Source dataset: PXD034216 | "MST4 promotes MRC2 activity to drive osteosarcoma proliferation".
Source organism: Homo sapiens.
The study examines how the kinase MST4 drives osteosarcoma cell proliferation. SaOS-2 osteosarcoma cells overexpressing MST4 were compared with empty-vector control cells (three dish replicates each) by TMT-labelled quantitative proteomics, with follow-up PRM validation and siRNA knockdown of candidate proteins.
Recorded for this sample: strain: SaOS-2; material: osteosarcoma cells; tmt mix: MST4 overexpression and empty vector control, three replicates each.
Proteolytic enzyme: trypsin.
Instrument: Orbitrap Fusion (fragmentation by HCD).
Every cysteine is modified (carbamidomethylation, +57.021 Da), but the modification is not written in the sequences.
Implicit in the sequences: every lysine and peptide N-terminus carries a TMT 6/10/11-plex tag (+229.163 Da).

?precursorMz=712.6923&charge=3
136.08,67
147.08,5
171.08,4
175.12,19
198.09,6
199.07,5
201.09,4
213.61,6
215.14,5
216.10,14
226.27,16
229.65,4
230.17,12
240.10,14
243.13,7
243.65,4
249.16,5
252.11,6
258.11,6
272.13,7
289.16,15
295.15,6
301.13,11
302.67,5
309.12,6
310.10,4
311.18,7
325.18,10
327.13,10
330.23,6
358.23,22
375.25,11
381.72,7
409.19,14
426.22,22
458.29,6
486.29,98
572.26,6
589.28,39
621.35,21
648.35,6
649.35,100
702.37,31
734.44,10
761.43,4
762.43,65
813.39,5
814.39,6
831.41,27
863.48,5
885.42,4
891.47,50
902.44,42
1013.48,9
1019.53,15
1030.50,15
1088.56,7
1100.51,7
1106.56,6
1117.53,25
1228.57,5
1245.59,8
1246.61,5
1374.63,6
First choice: QQYIEQSQAEIYHNR
Confidence in the match: near certain
Close rivals: nothing close
Mods: only the fixed ones; Chemical formula: C90[13C]4H143N26[15N]O30; Mass error: -2.2 ppm; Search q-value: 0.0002; Protein: Complex I assembly factor TIMMDC1, mitochondrial (TIMMDC1, Q9NPL8); Protein positions: 102-116; Protein's organism: Homo sapiens
Assigned peaks: immonium Y = 136.08, y1 = 175.12, QS-H2O internal = 198.09, AE internal = 201.09, y3²⁺ = 213.61, IE-CO internal = 215.14, QS internal = 216.10, intact tag = 230.17, EQ-H2O internal = 240.10, IE internal = 243.13, HN internal = 252.11, EQ internal = 258.11, y2-NH3 = 272.13, y2 = 289.16, y4²⁺ = 295.15, YH internal = 301.13, a1 = 330.23, b1 = 358.23, y3-NH3 = 409.19, y3 = 426.22, a2 = 458.29, b2 = 486.29, y4-NH3 = 572.26, y4 = 589.28, a3 = 621.35, b3 = 649.35, y5 = 702.37, a4 = 734.44, b4 = 762.43, y6-H2O = 813.39, y6 = 831.41, a5 = 863.48, y7-NH3 = 885.42, b5 = 891.47, y7 = 902.44, y8-NH3 = 1013.48, b6 = 1019.53, y8 = 1030.50, b7-H2O = 1088.56, y9-NH3 = 1100.51, b7 = 1106.56, y9 = 1117.53, y10-NH3 = 1228.57, y10 = 1245.59, y11 = 1374.63